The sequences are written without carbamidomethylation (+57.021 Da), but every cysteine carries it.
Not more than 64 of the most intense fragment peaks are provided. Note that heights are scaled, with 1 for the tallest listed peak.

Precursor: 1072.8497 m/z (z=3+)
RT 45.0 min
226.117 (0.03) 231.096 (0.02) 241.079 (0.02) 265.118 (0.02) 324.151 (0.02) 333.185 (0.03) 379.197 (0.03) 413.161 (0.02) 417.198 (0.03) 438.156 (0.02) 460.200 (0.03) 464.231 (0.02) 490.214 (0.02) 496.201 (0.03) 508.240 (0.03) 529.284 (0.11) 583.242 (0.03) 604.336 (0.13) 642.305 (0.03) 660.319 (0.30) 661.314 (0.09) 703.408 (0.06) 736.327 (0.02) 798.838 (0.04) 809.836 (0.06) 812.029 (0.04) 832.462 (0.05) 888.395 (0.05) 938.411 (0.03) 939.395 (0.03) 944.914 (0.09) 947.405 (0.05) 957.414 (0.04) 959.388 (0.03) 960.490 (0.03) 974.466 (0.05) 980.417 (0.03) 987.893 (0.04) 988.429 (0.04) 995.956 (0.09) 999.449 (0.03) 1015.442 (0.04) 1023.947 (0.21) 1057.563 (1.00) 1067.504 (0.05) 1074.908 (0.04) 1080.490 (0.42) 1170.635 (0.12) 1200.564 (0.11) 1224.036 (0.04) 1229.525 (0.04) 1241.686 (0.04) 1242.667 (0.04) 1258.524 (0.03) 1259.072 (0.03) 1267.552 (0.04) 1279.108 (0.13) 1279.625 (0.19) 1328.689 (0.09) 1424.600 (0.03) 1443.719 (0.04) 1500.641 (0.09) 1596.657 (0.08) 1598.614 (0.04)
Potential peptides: {"VTTDKDPKEEKEEEDDSALPQEVSIAASR": "strong"}
Monoisotopic mass: 3215.5317 Da | Explained intensity: 60% | From protein: E3 ubiquitin-protein ligase ZFP91 (ZFP91, Q96JP5) | Protein positions: 119-147 | Protein's organism: Homo sapiens | Neutral mass: 3215.527 Da | Stretches of unproven order: V1-D4, K5-D6, K8-D15, P20-Q21, S24-A26, A27-R29
Identified fragments: 226.117 = internal PQ; 333.185 = y3; 379.197 = b7^2; 417.198 = b4; 460.200 = internal TDKD; 529.284 = y10^2; 604.336 = y6; 642.305 = b6-H2O; 660.319 = b6; 703.408 = y7; 832.462 = y8; 944.914 = b16^2; 988.429 = b17^2; 1015.442 = b18-NH3^2; 1023.947 = b18^2; 1057.563 = y10; 1080.490 = b19^2; 1170.635 = y11; 1241.686 = y12; 1279.108 = y23^2; 1443.719 = y14

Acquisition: The sample comes from Homo sapiens. Experimental condition: strain: K562; treatment: none (nuclear proteome); extract: nuclear extract, FASP digest; method: label-free, SAX fractionation; fraction: SAX pH 3. Cleavage enzyme: trypsin. Fragmentation was carried out by HCD.